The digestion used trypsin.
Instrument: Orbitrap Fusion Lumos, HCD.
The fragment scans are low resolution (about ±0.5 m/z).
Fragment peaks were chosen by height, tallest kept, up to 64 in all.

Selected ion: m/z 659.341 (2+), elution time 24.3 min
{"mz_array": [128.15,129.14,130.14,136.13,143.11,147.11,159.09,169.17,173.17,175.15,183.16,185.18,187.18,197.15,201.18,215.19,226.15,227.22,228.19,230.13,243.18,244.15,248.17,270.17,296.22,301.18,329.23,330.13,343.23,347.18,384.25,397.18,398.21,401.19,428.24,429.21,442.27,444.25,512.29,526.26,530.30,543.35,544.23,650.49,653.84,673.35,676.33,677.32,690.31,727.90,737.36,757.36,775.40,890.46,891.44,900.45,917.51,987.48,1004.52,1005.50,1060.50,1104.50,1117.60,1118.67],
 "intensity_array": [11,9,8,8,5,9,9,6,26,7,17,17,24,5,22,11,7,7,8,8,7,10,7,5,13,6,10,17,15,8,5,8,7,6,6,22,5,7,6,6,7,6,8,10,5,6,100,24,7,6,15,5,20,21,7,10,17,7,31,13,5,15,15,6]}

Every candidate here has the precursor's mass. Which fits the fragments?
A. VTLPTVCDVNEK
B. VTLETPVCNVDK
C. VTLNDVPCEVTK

It is C, VTLNDVPCEVTK. Matched b and y ion counts: 5 for A, 6 for B and 11 for C.

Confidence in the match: high
Peak identities: 147.11 = y1 +K, 248.17 = y2 +T, 347.18 = y3 +V, 676.33 = y6 +PCE, 775.40 = y7 +V, 890.46 = y8 +D, 1004.52 = y9 +N, 1117.60 = y10 +L, 201.18 = b2 +VT, 428.24 = b4 +LN, 543.35 = b5 +D, 230.13 = y2-H2O, 329.23 = y3-H2O, 757.36 = y7-H2O, 987.48 = y9-NH3, 183.16 = b2-H2O, 296.22 = b3-H2O, 526.26 = b5-NH3, 173.17 = a2, 650.49 = precursor-H2O++, 677.32 = y6 13C, 891.44 = y8 13C, 1005.50 = y9 13C, 1118.67 = y10 13C